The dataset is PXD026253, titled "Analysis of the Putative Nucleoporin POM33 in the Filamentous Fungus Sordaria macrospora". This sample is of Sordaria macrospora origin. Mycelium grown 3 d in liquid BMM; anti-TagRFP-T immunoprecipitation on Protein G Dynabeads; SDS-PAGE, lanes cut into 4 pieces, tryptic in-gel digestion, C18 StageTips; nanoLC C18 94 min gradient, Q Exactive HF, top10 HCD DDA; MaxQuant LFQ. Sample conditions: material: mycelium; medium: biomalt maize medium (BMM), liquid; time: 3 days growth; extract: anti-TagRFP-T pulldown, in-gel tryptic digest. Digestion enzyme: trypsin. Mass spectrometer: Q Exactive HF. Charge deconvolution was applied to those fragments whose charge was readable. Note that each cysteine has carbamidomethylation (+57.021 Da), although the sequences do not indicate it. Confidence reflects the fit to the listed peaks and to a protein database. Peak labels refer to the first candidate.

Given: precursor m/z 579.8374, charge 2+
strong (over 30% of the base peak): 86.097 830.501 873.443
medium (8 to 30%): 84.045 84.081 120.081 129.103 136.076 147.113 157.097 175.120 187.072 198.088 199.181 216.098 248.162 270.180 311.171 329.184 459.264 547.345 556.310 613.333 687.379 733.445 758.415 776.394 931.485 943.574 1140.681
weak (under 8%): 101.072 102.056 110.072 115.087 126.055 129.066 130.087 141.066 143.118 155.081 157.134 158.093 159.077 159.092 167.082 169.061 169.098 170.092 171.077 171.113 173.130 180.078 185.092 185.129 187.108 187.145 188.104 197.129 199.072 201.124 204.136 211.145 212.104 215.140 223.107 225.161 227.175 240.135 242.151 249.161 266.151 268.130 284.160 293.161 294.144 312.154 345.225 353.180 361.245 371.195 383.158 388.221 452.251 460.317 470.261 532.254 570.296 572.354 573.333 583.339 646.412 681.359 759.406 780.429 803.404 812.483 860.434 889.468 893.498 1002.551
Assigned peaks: 830.501 [y(8)], 86.097 [imm(L/I)], 129.103 [y(1)-H2O], 311.171 [b(3)-H2O], 198.088 [b(2)-H2O], 216.098 [b(2)], 733.445 [y(7)], 147.113 [y(1)], 547.345 [y(5)], 329.184 [b(3)], 248.162 [y(2)], 84.081 [imm(K-NH3)], 943.574 [y(9)], 84.045 [imm(Q-NH3)], 101.072 [a(1)], 266.151 [internal PSV-H2O], 646.412 [y(6)], 361.245 [y(3)], 188.104 [a(2)], 130.087 [y(1)-NH3], 470.261 [internal PSVSV], 812.483 [y(8)-H2O], 780.429 [b(8)-H2O], 284.160 [internal PSV], 312.154 [b(3)-NH3], 199.072 [b(2)-NH3], 371.195 [internal PSVS], 681.359 [b(7)-H2O], 893.498 [b(9)-H2O], 460.317 [y(4)]
Call: QSLPSVSVLTK, very high
Chemical formula: C51H91N13O17; Precursor mass error: -4.6 ppm; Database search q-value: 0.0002; Taxon: Sordaria macrospora; Order not fixed by the main ion series: Q1-S2